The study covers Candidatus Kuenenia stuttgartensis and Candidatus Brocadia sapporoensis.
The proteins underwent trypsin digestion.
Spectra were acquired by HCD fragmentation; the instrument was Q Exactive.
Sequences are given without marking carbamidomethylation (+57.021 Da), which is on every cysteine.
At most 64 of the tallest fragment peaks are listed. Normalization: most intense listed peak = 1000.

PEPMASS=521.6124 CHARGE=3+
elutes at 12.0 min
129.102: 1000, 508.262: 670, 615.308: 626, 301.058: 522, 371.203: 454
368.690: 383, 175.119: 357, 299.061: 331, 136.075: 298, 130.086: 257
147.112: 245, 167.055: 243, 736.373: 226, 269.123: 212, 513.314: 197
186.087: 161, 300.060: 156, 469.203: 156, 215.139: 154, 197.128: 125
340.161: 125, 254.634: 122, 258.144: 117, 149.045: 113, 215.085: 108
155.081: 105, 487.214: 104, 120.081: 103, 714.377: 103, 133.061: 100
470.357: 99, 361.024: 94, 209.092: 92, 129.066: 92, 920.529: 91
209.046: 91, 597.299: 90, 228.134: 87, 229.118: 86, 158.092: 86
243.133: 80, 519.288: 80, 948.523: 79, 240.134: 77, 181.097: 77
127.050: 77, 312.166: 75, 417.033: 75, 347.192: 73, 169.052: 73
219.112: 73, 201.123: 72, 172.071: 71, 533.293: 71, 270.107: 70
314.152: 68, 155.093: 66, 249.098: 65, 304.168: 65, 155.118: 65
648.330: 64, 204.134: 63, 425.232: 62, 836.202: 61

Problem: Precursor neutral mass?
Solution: First m/z − 1.00728, then × 3: 1561.815 Da.

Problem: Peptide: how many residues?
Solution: 14 residues long.

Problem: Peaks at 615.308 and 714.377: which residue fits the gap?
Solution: A gap of 99.069 fits valine (V), residue mass 99.068.

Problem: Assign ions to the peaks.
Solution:
ion	m/z
y1 +K	147.112
y3 +AE	347.192
y6 +PGN	615.308
y7 +V	714.377
b3 +RVD	371.203
b4 +H	508.262
b4(2+)	254.634
b5(2+) +V	304.168
b6 +E	736.373
b6(2+)	368.690
b7(2+) +I	425.232
b8 +V	948.523
y1-H2O	129.102
y1-NH3	130.086
y2-H2O	258.144
y6-H2O	597.299
y10-H2O(2+)	519.288
b2-NH3(2+)	120.081
a8	920.529
int(PGN)	269.123
int(PGNA)	340.161
int(PGNAE)	469.203

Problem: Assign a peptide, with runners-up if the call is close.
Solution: RVDHVEIVPGNAEK
Probability: 0.99

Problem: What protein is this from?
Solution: Putative Lactoylglutathione lyase (gloA_1, A0A2C9CF55, Kuenenia stuttgartiensis), residues 5 to 18.

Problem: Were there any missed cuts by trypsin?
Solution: The enzyme failed to cut after R1, giving a count of 1.

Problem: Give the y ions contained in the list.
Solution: y1, y3, y6 and y7.

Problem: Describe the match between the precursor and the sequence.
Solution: The expected m/z is 521.6144, making the error -3.8 ppm.